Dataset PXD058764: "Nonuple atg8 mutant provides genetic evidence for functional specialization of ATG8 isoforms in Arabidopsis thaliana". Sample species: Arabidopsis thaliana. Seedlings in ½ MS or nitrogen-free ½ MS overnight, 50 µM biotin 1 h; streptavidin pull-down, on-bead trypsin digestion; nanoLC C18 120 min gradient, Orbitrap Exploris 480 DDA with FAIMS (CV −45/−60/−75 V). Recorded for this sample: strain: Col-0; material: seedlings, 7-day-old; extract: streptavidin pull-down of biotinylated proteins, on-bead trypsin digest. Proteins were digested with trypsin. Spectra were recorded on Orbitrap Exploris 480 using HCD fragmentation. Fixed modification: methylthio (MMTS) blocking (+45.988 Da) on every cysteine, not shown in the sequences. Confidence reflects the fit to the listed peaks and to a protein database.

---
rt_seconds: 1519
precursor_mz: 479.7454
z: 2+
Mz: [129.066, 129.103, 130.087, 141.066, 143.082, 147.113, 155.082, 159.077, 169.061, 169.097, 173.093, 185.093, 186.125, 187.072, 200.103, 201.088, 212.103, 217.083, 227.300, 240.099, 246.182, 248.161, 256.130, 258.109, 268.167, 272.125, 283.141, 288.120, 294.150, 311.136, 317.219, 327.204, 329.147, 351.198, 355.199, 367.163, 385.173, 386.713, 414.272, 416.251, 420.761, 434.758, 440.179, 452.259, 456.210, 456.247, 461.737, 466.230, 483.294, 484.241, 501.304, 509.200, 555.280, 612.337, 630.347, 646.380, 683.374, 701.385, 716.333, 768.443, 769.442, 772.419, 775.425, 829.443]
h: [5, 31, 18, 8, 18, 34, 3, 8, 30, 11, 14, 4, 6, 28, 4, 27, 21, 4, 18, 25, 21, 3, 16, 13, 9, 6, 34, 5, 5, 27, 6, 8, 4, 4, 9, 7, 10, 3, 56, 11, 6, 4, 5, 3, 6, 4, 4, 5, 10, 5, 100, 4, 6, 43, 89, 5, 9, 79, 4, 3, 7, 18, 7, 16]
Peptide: EGAAESPAVK
Confidence: 0.99
Mods: none
Theoretical neutral mass: 957.4767 Da
Mass error: -0.5 ppm
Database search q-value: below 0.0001
Measured neutral mass: 957.476 Da
Peak labels:
y1 +K	147.113
y2 +V	246.182
y3 +A	317.219
y4 +P	414.272
y5 +S	501.304
y6 +E	630.347
y7 +A	701.385
y7^2+	351.198
y8 +A	772.419
y8^2+	386.713
y9 +G	829.443
b2 +EG	187.072
b3 +A	258.109
b4 +A	329.147
y1-H2O	129.103
y1-NH3	130.087
y5-H2O	483.294
y6-H2O	612.337
y7-H2O	683.374
b2-H2O	169.061
b3-H2O	240.099
b4-H2O	311.136
b5-H2O	440.179
a2	159.077
GA internal	129.066
AA internal	143.082
PA internal	169.097
AE-CO internal	173.093
SP internal	185.093
GAA internal	200.103
AE internal	201.088
ES internal	217.083
SPA internal	256.130
PAV internal	268.167
AAE internal	272.125
AES internal	288.120
SPAV internal	355.199
AESP internal	385.173